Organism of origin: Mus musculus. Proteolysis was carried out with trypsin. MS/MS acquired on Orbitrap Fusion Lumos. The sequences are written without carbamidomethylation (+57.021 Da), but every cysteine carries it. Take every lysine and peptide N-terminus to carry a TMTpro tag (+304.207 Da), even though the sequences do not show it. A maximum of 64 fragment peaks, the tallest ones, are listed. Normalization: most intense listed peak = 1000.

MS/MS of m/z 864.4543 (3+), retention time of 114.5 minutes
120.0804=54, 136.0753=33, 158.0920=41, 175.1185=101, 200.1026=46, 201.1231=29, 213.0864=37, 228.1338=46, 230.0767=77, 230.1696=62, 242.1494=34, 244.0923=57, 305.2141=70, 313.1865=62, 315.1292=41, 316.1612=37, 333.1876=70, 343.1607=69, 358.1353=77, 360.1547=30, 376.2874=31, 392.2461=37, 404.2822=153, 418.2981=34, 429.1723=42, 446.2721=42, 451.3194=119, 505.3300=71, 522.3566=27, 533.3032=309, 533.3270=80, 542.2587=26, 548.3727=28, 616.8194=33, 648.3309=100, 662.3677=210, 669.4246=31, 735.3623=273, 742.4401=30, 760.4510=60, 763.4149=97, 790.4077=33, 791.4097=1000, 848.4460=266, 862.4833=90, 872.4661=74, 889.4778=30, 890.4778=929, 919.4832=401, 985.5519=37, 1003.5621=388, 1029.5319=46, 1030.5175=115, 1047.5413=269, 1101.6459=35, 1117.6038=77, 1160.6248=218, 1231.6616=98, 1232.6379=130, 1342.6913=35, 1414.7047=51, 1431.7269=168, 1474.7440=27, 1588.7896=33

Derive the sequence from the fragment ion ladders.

Converting the precursor at m/z 864.4543 (3+) to neutral mass gives 2590.341 Da.

We read the y series from the C-terminus, starting from water plus a proton (19.018):
y1 175.1185: +156.1007 = R
y3 333.1876: +158.0691 = a mass that would fit A + S, or G + T
y4 446.2721: +113.0845 = L/I
y5 533.3032: +87.0311 = S
y6 648.3309: +115.0277 = D
y7 735.3623: +87.0314 = S
y8 848.4460: +113.0837 = L/I
y9 919.4832: +71.0372 = A
y10 1047.5413: +128.0581 = Q
y11 1160.6248: +113.0835 = L/I
y12 1231.6616: +71.0368 = A
y14 1474.7440: +243.0824 = a mass that would fit D + Q, or E + N, or G + W
y15 1588.7896: +114.0456 = N
The whole peptide (MH+) lies 1002.56 above the last y ion, matching a gap, not read here

Beginning at a proton (1.007), read the b ions from the N-terminus:
b1 404.2822: +403.2749 = V with the terminal +304.21
b2 533.3270: +129.0448 = E
b3 662.3677: +129.0407 = E
b4 791.4097: +129.0420 = E
b5 890.4778: +99.0681 = V
b6 1003.5621: +113.0843 = L/I
b7 1117.6038: +114.0417 = N
b8 1232.6379: +115.0341 = D
b10 1431.7269: +199.0890 = a mass that would fit A + Q

Across the two ladders, b 1232.6379 to the complement of y 1231.6616: 128.06 = Q

These steps get as far as VEEEVLNDQALQALSDSL[gap 158.0691]R, leaving the gaps open. I and L are not distinguished.

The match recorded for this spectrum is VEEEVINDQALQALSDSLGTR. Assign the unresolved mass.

The gap of 158.0691 is GT, calculated 158.069.
The peptide's calculated mass is 2590.341 Da.

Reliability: firm
Peak annotations:
ion	m/z
y1-NH3	158.09
y1	175.12
int QA	200.10
int LS	201.12
int IN	228.13
int ND	230.08
int LQ	242.15
int DQ	244.09
cleaved tag	305.21
int QAL	313.19
int DQA	315.13
y3-NH3	316.16
y3	333.19
int IND	343.16
int NDQ	358.14
a1	376.29
b1	404.28
int NDQA	429.17
y4	446.27
a2	505.33
y5	533.30
b2	533.33
y6	648.33
b3	662.37
y7	735.36
a4	763.41
b4	791.41
y8	848.45
a5	862.48
b5-H2O	872.47
b5	890.48
y9	919.48
b6-H2O	985.55
b6	1003.56
y10-H2O	1029.53
y10-NH3	1030.52
y10	1047.54
b7	1117.60
y11	1160.62
y12	1231.66
b8	1232.64
b9-H2O	1342.69
b10-NH3	1414.70
b10	1431.73
y14	1474.74
y15	1588.79